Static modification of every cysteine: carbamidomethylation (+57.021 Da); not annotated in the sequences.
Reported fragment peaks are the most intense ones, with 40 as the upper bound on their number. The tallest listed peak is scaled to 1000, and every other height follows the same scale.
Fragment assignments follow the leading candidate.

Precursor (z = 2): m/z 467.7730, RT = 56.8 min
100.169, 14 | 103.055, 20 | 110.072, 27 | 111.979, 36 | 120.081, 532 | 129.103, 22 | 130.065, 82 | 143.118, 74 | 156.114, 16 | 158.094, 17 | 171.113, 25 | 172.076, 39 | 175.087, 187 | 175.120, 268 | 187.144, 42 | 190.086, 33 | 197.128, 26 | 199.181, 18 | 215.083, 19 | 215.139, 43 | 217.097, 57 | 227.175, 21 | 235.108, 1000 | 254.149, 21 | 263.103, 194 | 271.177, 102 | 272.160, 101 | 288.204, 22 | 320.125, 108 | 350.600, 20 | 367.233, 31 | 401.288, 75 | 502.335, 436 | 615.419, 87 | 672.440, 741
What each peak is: y1 at 175.120 | y2 at 288.204 | y3 at 401.288 | y4 at 502.335 | y5 at 615.419 | y6 at 672.440 | b2 at 263.103 | b3 at 320.125 | y1-NH3 at 158.094 | y2-NH3 at 271.177 | a2 at 235.108 | int(GI-CO) at 143.118 | int(GI) at 171.113 | int(IT-CO) at 187.144 | int(IT-H2O) at 197.128 | int(LI-CO) at 199.181 | int(IT) at 215.139 | int(LI) at 227.175 | int(GIT-H2O) at 254.149 | int(GIT) at 272.160 | Imm-F at 120.081
Proposed peptides: {"DFGITLIR": "99%"}
Chemical formula: C43H71N11O12
Calculated monoisotopic mass: 933.5284 Da
Precursor mass error: +3.3 ppm
Intensity explained: 87%
Backbone bonds with an ion: 6 of 7
Residues the ladder does not order: D1-F2

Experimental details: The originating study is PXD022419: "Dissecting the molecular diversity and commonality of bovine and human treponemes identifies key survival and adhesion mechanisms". Sample details: organism: Treponema pedis; material: cell pellet. Proteins were subjected to digestion with trypsin. Spectra from Q Exactive.